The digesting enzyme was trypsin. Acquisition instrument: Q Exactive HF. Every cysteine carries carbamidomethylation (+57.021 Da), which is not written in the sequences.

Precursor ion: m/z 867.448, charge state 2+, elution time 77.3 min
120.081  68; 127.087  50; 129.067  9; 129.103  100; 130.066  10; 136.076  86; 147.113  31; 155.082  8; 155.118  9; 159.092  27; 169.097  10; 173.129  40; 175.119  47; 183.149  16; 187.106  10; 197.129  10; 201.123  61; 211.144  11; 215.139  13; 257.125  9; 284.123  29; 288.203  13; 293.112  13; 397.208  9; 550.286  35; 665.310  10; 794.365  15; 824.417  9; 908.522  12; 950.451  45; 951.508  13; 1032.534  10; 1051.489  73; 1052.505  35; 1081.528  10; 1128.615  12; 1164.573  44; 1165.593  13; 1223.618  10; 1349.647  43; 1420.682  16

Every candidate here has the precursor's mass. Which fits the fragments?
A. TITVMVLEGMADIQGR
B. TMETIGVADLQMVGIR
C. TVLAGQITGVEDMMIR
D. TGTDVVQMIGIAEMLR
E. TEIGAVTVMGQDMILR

It is C, TVLAGQITGVEDMMIR.

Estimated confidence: 0.99
Ions assigned: 129.067 (int. AG) | 173.129 (a2) | 175.119 (y1) | 197.129 (int. IT-H2O) | 201.123 (b2) | 215.139 (int. IT) | 257.125 (int. AGQ) | 288.203 (y2) | 550.286 (y4) | 665.310 (y5) | 950.451 (y8) | 1051.489 (y9) | 1164.573 (y10) | 1349.647 (y12) | 1420.682 (y13)